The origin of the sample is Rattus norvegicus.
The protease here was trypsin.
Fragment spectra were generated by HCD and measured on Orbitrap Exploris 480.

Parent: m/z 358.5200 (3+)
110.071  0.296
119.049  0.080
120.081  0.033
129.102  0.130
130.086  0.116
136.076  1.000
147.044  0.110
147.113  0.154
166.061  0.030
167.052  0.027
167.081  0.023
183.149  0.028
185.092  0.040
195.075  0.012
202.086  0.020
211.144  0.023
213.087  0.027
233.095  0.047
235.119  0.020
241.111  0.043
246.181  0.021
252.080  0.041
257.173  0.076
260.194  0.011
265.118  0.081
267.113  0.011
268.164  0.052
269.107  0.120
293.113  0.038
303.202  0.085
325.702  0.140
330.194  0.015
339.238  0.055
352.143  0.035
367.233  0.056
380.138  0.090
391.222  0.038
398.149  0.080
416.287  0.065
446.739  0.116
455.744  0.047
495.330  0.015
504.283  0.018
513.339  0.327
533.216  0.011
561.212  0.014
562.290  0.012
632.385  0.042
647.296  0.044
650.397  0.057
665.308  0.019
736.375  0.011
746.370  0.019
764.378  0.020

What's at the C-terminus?
It is lysine (K).

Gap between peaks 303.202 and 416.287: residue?
The spacing comes out at 113.085. That corresponds to leucine or isoleucine (L/I), residue mass 113.084.

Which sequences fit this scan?
YEMHPLGVK
ID confidence: firm, 99%

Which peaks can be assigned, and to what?
immonium Y (136.076), y5 (513.339), immonium H (110.071), y1 (147.113), y6++ (325.702), y1-H2O (129.102), MH internal (269.107), y1-NH3 (130.086), y8-H2O++ (446.739), EMH-H2O internal (380.138), y3 (303.202), a2 (265.118), EMH internal (398.149), y5++ (257.173), y4 (416.287), y6 (650.397), PLGV internal (367.233), PLG internal (268.164), y8++ (455.744), MH-CO internal (241.111), b2 (293.113), y7++ (391.222), PL-CO internal (183.149), PL internal (211.144), y2 (246.181), HP internal (235.119), b4 (561.212), a4 (533.216)

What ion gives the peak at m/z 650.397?
At m/z 650.397 the ion is y6, which denotes the last 6 residues (HPLGVK), charge 1+.

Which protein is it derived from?
D-beta-hydroxybutyrate dehydrogenase, mitochondrial (Bdh1, P29147), residues 224 to 232.

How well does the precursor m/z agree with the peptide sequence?
+0.6 ppm, based on a calculated m/z of 358.5198.